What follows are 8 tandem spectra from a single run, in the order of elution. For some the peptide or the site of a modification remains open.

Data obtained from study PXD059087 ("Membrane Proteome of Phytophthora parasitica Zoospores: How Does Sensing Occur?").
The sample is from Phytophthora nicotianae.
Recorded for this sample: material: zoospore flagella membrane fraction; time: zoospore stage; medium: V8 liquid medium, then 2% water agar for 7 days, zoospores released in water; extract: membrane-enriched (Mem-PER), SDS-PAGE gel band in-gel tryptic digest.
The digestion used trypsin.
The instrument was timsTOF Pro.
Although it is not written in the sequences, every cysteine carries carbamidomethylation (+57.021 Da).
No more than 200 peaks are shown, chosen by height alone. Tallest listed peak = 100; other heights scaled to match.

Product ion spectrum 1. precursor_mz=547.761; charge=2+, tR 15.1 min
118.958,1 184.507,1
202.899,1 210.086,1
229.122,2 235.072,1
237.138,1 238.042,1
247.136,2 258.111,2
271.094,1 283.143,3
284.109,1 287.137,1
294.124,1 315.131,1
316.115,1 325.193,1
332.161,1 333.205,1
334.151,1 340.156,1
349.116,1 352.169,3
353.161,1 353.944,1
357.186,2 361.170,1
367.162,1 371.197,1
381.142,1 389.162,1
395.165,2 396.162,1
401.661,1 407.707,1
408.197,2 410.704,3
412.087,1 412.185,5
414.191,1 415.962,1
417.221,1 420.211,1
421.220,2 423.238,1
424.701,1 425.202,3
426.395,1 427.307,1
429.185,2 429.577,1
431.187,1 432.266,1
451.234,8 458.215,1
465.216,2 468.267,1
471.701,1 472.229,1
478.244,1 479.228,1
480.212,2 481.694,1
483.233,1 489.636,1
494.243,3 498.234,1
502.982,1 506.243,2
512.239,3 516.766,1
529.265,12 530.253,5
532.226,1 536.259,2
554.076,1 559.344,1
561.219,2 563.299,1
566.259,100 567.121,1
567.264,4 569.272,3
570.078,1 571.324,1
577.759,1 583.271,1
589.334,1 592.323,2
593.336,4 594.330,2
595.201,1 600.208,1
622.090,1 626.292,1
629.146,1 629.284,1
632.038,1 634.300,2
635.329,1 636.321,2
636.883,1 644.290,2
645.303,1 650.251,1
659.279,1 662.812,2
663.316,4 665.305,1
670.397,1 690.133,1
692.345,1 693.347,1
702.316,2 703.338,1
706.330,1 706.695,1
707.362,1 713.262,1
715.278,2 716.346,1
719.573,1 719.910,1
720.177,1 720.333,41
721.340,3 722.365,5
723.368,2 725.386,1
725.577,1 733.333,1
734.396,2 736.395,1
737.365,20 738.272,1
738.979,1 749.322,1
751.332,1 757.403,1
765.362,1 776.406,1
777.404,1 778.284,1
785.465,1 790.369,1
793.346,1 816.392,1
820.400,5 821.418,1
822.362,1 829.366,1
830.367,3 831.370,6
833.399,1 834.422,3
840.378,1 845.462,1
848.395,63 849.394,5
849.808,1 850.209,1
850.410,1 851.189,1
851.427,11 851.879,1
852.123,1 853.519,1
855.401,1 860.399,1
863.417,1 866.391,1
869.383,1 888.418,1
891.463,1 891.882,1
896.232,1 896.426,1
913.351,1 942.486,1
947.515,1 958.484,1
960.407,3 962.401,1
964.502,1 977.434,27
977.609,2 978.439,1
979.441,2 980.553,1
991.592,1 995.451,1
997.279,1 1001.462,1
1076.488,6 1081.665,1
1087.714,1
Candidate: HVDVDPGQQ[+0.9840]V (confident)
Modified residues: deamidation on Q9 | Calculated monoisotopic mass: 1093.5040 Da | Protein: MARVEL domain-containing protein (L914_10627, W2N8Q4) | Location: 348-357 | Precursor neutral mass: 1093.507 Da
Peaks accounted for: 229.122 -> y2-H2O+, 237.138 -> b2+, 258.111 -> internal-QQ[+0.9840], 283.143 -> internal-PGQ, 315.131 -> internal-GQQ[+0.9840], 332.161 -> b6++, 334.151 -> b3-H2O+, 352.169 -> b3+, 412.185 -> internal-PGQQ[+0.9840], 423.238 -> a4+, 424.701 -> b8++, 451.234 -> b4+, 480.212 -> b9-H2O++, 512.239 -> y5-NH3+, 529.265 -> y5+, 566.259 -> b5+, 567.264 -> b5+ isotope, 626.292 -> y6-H2O+, 644.290 -> y6+, 645.303 -> b6-H2O+, 663.316 -> b6+, 692.345 -> a7+, 693.347 -> a7+ isotope, 702.316 -> b7-H2O+, 720.333 -> b7+, 721.340 -> b7+ isotope, 820.400 -> a8+, 830.367 -> b8-H2O+, 831.370 -> b8-NH3+, 840.378 -> y8-H2O+, 848.395 -> b8+, 849.394 -> b8+ isotope, 960.407 -> b9-NH3+, 977.434 -> b9+, 978.439 -> b9+ isotope

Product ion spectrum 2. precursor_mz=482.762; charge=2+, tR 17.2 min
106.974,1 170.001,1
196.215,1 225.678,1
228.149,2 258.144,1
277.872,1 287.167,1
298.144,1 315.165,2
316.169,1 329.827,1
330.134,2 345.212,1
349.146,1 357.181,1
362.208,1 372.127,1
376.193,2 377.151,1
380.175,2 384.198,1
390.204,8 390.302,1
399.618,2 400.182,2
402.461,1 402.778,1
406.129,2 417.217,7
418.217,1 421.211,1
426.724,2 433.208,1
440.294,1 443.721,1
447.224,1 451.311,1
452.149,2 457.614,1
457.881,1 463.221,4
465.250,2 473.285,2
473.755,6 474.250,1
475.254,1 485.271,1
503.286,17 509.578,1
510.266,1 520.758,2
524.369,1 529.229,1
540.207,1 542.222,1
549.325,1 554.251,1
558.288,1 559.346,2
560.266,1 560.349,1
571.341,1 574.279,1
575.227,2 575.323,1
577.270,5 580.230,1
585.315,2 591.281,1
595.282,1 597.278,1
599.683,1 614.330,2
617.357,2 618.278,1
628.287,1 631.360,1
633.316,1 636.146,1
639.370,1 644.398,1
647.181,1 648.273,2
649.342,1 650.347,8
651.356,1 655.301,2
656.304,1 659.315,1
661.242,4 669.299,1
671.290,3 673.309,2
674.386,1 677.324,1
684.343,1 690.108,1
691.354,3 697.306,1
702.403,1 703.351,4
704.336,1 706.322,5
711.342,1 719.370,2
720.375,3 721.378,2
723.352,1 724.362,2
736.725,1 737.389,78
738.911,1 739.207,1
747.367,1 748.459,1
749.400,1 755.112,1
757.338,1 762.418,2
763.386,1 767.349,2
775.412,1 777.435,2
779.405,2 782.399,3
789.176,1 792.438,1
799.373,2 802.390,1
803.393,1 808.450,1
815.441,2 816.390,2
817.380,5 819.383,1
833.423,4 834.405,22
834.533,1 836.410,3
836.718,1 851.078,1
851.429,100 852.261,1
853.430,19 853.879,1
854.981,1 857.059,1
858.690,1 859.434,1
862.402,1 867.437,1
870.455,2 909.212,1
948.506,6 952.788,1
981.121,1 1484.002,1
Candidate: INSFLNQ[+0.9840]K (leaning); or INSFLN[+0.9840]QK (doubtful)
These differ only in where the modification sits.
Protein: ATP synthase F0 subunit 8 (atp8, A0A222AK33) | Location: 111-118 | Precursor neutral mass: 963.509 Da
Peaks accounted for (top candidate): 287.167 -> a3+, 298.144 -> b3-NH3+, 315.165 -> b3+, 357.181 -> internal-LNQ[+0.9840], 390.204 -> y3+, 417.217 -> y7-H2O++, 473.755 -> precursor-H2O++, 474.250 -> precursor-NH3++, 503.286 -> y4+, 558.288 -> b5-NH3+, 575.323 -> b5+, 633.316 -> y5-NH3+, 650.347 -> y5+, 651.356 -> y5+ isotope, 719.370 -> y6-H2O+, 720.375 -> y6-NH3+, 721.378 -> y6-NH3+ isotope, 737.389 -> y6+, 833.423 -> y7-H2O+, 834.405 -> y7-NH3+, 851.429 -> y7+

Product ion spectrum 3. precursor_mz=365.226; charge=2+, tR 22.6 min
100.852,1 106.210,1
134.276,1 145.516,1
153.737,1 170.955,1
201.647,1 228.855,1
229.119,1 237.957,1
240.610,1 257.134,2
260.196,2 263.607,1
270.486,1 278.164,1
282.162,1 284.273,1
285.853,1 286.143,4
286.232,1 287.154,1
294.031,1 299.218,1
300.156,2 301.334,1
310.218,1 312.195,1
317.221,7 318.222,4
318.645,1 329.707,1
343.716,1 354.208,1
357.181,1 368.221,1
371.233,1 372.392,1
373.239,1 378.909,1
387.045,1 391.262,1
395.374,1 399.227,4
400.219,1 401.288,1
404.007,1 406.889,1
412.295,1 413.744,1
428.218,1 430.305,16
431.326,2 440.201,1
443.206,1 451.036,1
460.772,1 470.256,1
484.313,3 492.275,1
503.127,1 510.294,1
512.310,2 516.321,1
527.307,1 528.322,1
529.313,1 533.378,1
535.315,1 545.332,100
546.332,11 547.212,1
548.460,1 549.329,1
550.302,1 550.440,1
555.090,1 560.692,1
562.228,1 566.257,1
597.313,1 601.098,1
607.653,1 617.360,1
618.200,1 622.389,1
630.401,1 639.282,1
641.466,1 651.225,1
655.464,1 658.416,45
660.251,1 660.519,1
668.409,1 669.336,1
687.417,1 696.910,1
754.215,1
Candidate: ALN[+0.9840]AVIK (fairly confident)
Modified residues: deamidation on N3 | Calculated monoisotopic mass: 728.4432 Da | Precursor neutral mass: 728.437 Da
Peaks accounted for: 229.119 -> internal-LN[+0.9840], 260.196 -> y2+, 286.143 -> internal-N[+0.9840]AV, 300.156 -> b3+, 329.707 -> y6++, 399.227 -> internal-LN[+0.9840]AV, 412.295 -> y4-H2O+, 430.305 -> y4+, 470.256 -> b5+, 545.332 -> y5+, 546.332 -> y5+ isotope, 658.416 -> y6+

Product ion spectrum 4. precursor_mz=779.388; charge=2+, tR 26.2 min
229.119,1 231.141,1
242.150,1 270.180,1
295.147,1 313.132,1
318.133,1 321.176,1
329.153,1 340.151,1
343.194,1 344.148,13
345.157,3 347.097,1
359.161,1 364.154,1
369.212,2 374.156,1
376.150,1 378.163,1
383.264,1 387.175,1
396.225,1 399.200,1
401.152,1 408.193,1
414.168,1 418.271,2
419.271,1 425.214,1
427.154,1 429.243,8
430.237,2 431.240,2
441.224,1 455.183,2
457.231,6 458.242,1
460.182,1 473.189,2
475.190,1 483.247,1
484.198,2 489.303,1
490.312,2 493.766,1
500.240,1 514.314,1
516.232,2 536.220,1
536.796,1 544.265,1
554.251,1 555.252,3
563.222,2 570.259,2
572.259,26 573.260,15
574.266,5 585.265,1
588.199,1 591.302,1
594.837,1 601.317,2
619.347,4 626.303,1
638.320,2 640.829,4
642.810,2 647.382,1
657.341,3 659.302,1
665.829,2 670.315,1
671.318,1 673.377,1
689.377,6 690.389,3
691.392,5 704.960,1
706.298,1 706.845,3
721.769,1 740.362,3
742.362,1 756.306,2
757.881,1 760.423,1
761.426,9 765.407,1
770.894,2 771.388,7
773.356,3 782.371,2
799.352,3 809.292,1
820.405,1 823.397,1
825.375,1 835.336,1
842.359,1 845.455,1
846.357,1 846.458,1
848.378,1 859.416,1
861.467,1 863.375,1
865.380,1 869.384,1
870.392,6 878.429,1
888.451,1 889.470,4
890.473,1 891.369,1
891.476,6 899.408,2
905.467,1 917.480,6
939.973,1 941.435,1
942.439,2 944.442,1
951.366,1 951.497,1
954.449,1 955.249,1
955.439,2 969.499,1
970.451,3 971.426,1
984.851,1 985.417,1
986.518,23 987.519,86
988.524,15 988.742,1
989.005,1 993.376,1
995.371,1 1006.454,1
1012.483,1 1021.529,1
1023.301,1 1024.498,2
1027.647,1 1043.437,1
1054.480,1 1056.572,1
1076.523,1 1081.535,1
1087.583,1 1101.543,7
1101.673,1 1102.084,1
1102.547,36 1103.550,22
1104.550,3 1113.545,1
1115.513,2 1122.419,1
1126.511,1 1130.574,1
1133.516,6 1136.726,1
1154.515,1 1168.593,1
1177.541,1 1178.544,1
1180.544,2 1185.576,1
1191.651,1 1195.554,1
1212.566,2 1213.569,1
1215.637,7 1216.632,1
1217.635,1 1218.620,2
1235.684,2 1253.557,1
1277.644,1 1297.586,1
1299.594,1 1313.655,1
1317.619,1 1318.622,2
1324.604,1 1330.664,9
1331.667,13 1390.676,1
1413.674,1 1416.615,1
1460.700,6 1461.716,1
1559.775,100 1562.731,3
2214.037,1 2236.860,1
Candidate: VEDIDPEAAQ[+0.9840]AGLTK (leaning)
Precursor neutral mass: 1556.761 Da
Peaks accounted for: 229.119 -> b2+, 344.148 -> b3+, 418.271 -> y4+, 419.271 -> y4+ isotope, 457.231 -> b4+, 489.303 -> y5+, 493.766 -> y10++, 544.265 -> a5+, 554.251 -> b5-H2O+, 572.259 -> b5+, 573.260 -> b5+ isotope, 574.266 -> b5+ 2nd isotope, 601.317 -> y6-NH3+, 689.377 -> y7+, 760.423 -> y8+, 869.384 -> b8+, 889.470 -> y9+, 890.473 -> y9+ isotope, 969.499 -> y10-NH3+, 986.518 -> y10+, 1101.543 -> y11+

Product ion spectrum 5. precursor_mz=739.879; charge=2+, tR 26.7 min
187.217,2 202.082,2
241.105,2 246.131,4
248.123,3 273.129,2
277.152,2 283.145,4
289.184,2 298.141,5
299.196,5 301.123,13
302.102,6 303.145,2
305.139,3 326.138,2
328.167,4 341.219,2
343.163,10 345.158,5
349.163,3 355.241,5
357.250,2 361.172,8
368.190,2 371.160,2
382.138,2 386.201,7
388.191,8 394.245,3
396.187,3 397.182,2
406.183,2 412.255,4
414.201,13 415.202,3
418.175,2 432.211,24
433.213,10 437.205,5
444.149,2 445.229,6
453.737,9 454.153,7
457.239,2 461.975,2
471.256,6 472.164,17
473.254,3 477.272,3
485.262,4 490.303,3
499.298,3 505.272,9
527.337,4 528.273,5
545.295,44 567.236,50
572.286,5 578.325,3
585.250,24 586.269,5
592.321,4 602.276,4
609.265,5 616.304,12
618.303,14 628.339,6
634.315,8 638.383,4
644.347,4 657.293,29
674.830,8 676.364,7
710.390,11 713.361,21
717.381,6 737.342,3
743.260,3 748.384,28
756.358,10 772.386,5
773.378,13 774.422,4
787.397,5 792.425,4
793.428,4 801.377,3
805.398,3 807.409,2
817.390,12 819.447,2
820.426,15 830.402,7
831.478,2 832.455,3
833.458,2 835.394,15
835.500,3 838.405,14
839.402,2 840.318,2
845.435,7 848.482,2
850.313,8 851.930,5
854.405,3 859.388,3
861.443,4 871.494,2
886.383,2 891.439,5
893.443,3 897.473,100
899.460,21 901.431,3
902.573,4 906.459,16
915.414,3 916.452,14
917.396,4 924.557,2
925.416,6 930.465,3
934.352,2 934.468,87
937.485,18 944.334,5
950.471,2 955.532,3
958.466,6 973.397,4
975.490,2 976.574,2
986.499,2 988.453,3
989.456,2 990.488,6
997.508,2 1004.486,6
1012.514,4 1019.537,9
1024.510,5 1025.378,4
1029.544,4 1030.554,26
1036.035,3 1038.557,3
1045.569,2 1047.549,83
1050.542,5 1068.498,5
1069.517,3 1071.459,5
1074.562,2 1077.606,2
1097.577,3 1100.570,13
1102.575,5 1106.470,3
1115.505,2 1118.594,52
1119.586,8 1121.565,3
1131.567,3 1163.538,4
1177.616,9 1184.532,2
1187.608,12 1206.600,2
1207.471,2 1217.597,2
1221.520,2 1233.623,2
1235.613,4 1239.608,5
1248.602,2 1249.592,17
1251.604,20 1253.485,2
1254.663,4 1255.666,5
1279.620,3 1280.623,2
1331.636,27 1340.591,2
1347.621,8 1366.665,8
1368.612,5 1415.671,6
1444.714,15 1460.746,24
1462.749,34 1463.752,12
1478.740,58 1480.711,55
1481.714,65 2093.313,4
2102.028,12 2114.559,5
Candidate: NIDKYNSVIANN[+0.9840]I (leaning); or NIDKYNSVIAN[+0.9840]NI (doubtful)
These differ only in where the modification sits.
Precursor neutral mass: 1477.743 Da
Peaks accounted for (top candidate): 326.138 -> b3-NH3+, 343.163 -> b3+, 361.172 -> y3+, 414.201 -> y4-H2O+, 415.202 -> y4-H2O+ isotope, 432.211 -> y4+, 433.213 -> y4+ isotope, 471.256 -> b4+, 528.273 -> y5-NH3+, 545.295 -> y5+, 616.304 -> b5-H2O+, 634.315 -> b5+, 817.390 -> b7-H2O+, 835.394 -> b7+, 845.435 -> y8+, 916.452 -> b8-H2O+, 934.468 -> b8+, 990.488 -> y9-H2O+, 1029.544 -> b9-H2O+, 1047.549 -> b9+, 1100.570 -> b10-H2O+, 1118.594 -> b10+, 1233.623 -> y11-H2O+, 1251.604 -> y11+

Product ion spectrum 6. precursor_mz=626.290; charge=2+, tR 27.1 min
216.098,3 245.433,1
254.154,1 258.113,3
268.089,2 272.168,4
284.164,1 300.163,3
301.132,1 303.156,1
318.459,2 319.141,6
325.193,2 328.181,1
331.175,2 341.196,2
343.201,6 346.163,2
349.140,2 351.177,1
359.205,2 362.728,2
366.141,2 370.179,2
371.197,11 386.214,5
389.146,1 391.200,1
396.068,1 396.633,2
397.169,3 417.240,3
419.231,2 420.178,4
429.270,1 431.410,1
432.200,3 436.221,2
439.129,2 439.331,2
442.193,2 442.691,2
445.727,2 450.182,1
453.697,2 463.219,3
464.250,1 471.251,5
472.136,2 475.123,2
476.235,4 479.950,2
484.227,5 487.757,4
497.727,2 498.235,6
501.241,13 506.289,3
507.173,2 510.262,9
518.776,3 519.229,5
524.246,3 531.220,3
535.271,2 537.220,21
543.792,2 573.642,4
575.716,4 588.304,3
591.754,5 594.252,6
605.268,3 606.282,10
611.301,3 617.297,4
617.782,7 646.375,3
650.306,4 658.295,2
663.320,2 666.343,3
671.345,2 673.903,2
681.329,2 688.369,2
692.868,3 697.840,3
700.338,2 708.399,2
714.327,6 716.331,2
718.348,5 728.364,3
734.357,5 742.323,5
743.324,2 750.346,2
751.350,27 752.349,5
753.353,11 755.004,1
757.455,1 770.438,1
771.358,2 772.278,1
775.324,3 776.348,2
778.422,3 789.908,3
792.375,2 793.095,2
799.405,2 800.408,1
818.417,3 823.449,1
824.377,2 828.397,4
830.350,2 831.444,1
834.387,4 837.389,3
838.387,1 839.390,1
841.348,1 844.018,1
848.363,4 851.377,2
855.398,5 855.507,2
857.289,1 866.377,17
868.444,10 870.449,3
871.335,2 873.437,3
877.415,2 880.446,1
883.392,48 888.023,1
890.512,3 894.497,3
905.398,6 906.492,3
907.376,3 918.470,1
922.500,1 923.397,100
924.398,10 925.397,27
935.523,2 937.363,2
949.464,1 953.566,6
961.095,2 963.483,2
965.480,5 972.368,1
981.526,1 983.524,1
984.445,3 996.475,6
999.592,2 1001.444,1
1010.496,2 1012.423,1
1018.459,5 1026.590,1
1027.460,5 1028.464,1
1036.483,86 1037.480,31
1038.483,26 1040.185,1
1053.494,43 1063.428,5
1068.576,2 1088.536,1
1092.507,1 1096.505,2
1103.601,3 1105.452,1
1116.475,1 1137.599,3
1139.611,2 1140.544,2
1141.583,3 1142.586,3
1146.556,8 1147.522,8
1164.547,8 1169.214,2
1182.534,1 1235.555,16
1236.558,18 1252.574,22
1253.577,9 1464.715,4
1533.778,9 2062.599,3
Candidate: SQLGDTLSMHY (confident)
Modified residues: none | Calculated monoisotopic mass: 1250.5601 Da | Precursor neutral mass: 1250.565 Da
Peaks accounted for: 216.098 -> b2+, 301.132 -> y2-H2O+, 319.141 -> y2+, 450.182 -> y3+, 501.241 -> b5+, 537.220 -> y4+, 617.297 -> precursor-H2O++, 617.782 -> precursor-NH3++, 650.306 -> y5+, 751.350 -> y6+, 752.349 -> y6+ isotope, 848.363 -> y7-H2O+, 866.377 -> y7+, 905.398 -> y8-H2O+, 923.397 -> y8+, 924.398 -> y8+ isotope, 1018.459 -> y9-H2O+, 1036.483 -> y9+, 1037.480 -> y9+ isotope, 1038.483 -> y9+ 2nd isotope, 1053.494 -> b10-NH3+, 1147.522 -> y10-NH3+, 1164.547 -> y10+

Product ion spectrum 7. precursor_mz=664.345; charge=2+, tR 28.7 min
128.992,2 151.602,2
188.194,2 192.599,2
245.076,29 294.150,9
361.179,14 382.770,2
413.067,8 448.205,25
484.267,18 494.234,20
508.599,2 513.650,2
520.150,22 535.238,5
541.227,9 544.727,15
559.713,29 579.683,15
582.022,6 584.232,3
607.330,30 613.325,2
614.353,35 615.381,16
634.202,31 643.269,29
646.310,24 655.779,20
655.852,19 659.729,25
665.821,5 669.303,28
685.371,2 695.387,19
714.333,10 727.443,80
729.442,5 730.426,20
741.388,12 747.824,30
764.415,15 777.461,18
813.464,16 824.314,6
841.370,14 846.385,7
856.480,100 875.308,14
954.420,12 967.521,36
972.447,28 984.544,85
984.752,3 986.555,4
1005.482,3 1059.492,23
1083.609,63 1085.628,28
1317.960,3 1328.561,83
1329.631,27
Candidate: DEVQELEQLPK (confident)
Modified residues: none | Calculated monoisotopic mass: 1326.6667 Da | Precursor neutral mass: 1326.675 Da
Peaks accounted for: 245.076 -> b2+, 614.353 -> y5+, 714.333 -> b6+, 727.443 -> y6+, 856.480 -> y7+, 967.521 -> y8-NH3+, 984.544 -> y8+, 1083.609 -> y9+

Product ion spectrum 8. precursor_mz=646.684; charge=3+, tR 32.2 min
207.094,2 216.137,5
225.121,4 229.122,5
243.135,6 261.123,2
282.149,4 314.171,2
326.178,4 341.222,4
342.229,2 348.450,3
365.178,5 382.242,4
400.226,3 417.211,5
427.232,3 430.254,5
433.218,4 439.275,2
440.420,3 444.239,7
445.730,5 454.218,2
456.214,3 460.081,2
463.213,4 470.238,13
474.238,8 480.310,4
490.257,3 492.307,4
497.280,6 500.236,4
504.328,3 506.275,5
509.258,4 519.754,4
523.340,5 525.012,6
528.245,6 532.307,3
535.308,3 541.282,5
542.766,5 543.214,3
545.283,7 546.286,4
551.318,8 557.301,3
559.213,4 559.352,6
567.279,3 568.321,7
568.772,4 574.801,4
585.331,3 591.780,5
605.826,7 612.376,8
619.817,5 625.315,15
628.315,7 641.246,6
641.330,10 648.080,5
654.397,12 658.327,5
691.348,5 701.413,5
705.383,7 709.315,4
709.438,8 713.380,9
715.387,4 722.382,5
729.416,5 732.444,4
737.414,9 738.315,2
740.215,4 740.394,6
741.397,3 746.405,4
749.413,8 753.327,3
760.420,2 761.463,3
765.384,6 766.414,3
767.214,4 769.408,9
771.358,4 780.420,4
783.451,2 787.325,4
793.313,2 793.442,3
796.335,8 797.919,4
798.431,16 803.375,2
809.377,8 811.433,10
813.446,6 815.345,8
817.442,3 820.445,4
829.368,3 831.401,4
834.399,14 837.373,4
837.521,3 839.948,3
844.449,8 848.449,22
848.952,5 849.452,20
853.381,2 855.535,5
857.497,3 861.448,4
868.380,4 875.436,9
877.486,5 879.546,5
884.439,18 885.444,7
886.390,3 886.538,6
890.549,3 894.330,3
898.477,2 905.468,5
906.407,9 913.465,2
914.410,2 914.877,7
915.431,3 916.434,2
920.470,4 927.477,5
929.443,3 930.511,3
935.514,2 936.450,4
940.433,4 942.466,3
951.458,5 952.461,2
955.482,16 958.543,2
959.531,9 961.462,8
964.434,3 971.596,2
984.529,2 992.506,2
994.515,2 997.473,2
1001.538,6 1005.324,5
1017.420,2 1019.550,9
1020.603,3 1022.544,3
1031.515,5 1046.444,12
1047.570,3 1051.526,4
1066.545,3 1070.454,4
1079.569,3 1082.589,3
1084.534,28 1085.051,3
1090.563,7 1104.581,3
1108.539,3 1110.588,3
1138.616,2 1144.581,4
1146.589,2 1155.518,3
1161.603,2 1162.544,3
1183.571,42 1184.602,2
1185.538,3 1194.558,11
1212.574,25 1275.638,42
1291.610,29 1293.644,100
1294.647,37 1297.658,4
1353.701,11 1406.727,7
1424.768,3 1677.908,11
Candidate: ELTGLAGIVEADN[+0.9840]HALSVK (fairly confident)
Modified residues: deamidation on N13 | Calculated monoisotopic mass: 1937.0106 Da | Precursor neutral mass: 1937.030 Da
Peaks accounted for: 225.121 -> b2-H2O+, 243.135 -> b2+, 542.766 -> y10++, 585.331 -> b6+, 654.397 -> y6+, 737.414 -> b8-H2O+, 760.420 -> y15-H2O++, 769.408 -> y7+, 797.919 -> y16++, 839.948 -> y17-NH3++, 848.449 -> y17++, 848.952 -> y17++ isotope, 884.439 -> y8+, 885.444 -> y8+ isotope, 955.482 -> y9+, 1084.534 -> y10+, 1183.571 -> y11+, 1353.701 -> y13+, 1406.727 -> y14-H2O+, 1677.908 -> y17-H2O+